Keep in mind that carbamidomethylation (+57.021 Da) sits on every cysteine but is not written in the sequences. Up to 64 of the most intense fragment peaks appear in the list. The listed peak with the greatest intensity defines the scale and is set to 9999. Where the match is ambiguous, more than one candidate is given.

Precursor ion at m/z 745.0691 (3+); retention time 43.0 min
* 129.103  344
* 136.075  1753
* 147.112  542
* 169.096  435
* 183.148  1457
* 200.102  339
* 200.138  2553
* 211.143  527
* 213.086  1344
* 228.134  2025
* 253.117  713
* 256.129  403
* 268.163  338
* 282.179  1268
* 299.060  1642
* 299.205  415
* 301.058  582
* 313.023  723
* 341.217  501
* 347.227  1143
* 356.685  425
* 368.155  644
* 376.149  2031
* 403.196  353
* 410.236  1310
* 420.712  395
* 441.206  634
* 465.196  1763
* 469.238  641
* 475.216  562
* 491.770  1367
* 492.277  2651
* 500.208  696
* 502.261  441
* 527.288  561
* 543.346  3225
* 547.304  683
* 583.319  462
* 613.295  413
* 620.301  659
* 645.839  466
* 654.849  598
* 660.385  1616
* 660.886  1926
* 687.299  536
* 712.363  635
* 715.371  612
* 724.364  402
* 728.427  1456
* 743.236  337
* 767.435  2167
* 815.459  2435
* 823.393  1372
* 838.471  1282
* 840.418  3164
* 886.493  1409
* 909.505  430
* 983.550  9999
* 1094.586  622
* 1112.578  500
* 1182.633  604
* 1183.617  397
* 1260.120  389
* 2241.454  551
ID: NILNQEQPLAQPASGQPVSLK selected as M+1 (good, 90%)
PTMs: none
Share of listed intensity explained: 59%
Cleavages seen: 13 of 20
From protein: Cell surface A33 antigen (GPA33, Q99795)
Protein positions: 179-199
Organism: Homo sapiens
Neutral mass: 2232.185 Da (M+1 peak)
Fragment ions:
129.103 → y1-H2O
147.112 → y1
169.096 → internal-PA
183.148 → internal-PL-CO
200.102 → internal-AQ
200.138 → a2
211.143 → internal-PL
228.134 → b2
256.129 → internal-PAS
282.179 → internal-PLA
341.217 → b3
347.227 → y3
410.236 → internal-QPLA
441.206 → internal-PASGQ
492.277 → y10²⁺
500.208 → internal-NQEQ
543.346 → y5
547.304 → y11-H2O²⁺
583.319 → b5
712.363 → b6
728.427 → y7
815.459 → y8
823.393 → b7-NH3
840.418 → b7
886.493 → y9
983.550 → y10
1094.586 → y11-NH3
1182.633 → y12

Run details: The sample was taken from Homo sapiens. The fragmentation method was HCD.